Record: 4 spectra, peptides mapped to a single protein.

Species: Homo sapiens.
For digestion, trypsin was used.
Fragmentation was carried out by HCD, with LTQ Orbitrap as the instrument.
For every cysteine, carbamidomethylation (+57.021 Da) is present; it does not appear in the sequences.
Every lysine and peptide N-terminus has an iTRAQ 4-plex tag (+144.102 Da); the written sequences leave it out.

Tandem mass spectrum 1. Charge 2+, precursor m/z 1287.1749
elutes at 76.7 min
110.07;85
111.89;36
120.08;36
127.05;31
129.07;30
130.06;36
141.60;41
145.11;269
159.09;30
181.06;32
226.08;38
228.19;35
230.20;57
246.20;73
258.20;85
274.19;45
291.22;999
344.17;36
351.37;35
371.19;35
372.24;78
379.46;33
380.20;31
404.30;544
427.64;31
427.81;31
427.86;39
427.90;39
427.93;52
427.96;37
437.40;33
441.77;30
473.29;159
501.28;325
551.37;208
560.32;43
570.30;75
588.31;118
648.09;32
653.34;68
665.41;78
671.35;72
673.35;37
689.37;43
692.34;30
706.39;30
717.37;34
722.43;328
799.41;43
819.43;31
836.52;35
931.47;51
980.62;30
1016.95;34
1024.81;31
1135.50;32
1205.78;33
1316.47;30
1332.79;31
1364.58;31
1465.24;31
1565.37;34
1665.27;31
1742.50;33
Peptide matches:
1. INESTQNWHQLENIGNFIK (very high, 99%)
Peak assignments: 291.22 y1, 404.30 y2, 551.37 y3, 665.41 y4, 722.43 y5, 258.20 b1, 372.24 b2, 501.28 b3, 588.31 b4, 689.37 b5, 931.47 b7, 274.19 y1-NH3, 570.30 b4-H2O, 671.35 b5-H2O, 799.41 b6-H2O, 230.20 a1, 473.29 a3, 560.32 a4, 110.07 H immonium, 120.08 F immonium, 159.09 W immonium

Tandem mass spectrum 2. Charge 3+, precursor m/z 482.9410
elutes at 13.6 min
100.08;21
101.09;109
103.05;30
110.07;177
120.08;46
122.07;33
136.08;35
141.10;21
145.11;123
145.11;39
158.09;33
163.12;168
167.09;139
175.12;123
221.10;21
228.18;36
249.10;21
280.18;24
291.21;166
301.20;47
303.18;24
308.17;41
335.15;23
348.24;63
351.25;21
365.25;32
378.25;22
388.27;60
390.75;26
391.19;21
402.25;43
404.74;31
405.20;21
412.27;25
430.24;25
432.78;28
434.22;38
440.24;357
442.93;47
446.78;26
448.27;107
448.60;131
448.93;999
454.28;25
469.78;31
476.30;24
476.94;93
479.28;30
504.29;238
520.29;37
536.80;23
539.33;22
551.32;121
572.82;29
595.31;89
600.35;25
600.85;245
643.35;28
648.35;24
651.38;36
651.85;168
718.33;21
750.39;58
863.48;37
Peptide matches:
1. LAQKYDHQR (very high, 99%)
Peak assignments: 175.12 y1, 303.18 y2, 440.24 y3, 718.33 y5, 595.31 y8²⁺, 365.25 b4²⁺, 446.78 b5²⁺, 504.29 b6²⁺, 572.82 b7²⁺, 158.09 y1-NH3, 476.94 precursor-H2O³⁺, 110.07 H immonium, 136.08 Y immonium, 145.11 cleaved tag

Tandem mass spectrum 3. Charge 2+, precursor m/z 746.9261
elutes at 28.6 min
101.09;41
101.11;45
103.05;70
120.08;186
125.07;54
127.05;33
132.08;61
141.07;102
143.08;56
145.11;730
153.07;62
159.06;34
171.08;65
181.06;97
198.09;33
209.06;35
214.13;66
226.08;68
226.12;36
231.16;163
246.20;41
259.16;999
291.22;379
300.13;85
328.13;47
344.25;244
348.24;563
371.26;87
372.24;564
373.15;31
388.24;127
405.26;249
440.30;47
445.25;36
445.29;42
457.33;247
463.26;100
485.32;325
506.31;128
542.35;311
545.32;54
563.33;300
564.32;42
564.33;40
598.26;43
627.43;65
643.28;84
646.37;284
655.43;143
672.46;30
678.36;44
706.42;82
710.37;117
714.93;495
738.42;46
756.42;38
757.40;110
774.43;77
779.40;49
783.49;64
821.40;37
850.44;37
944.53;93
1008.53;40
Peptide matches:
1. NIIGLQM[Oxidation]GTNK (very high, 99%)
Peak assignments: 291.22 y1, 405.26 y2, 506.31 y3, 563.33 y4, 710.37 y5, 1008.53 y8, 259.16 b1, 372.24 b2, 485.32 b3, 542.35 b4, 655.43 b5, 783.49 b6, 388.24 y2-NH3, 545.32 y4-H2O, 646.37 y5-CH4SO, 774.43 y6-CH4SO, 821.40 y6-NH3, 944.53 y8-CH4SO, 231.16 a1, 344.25 a2, 457.33 a3, 627.43 a5, 714.93 precursor-CH4SO²⁺, 738.42 precursor-NH3²⁺

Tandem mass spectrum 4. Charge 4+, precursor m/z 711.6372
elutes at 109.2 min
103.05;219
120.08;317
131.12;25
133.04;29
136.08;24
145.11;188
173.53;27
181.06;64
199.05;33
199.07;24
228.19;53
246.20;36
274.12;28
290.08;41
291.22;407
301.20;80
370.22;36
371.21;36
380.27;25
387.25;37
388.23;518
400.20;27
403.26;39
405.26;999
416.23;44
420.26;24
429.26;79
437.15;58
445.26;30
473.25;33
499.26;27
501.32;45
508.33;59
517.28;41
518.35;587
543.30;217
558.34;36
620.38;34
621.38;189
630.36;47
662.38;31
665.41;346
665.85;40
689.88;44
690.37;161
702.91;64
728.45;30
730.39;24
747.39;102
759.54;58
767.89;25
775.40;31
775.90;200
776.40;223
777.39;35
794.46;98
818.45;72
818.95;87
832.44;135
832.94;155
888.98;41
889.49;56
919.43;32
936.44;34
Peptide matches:
1. IGNNFMDGLKDGIILCEFINK (very high, 99%)
Peak assignments: 291.22 y1, 405.26 y2, 518.35 y3, 665.41 y4, 794.46 y5, 429.26 b3, 543.30 b4, 690.37 b5, 936.44 b7, 689.88 b10²⁺, 747.39 b11²⁺, 775.90 b12²⁺, 832.44 b13²⁺, 888.98 b14²⁺, 388.23 y2-NH3, 501.32 y3-NH3, 662.38 a5, 274.12 LC internal, 290.08 CE internal, 437.15 CEF internal, 445.26 KDG internal, 558.34 DGLK internal, 120.08 F immonium, 133.04 C(cam) immonium, 776.40 b12²⁺+i, 832.94 b13²⁺+i, 889.49 b14²⁺+i

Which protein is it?
Calponin-1 (CNN1, P51911).

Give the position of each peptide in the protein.
LAQKYDHQR (22-30), IGNNFMDGLKDGIILCEFINK (46-66), INESTQNWHQLENIGNFIK (75-93), NIIGLQMGTNK (162-172).

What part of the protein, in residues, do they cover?
60 out of 297 residues (20%).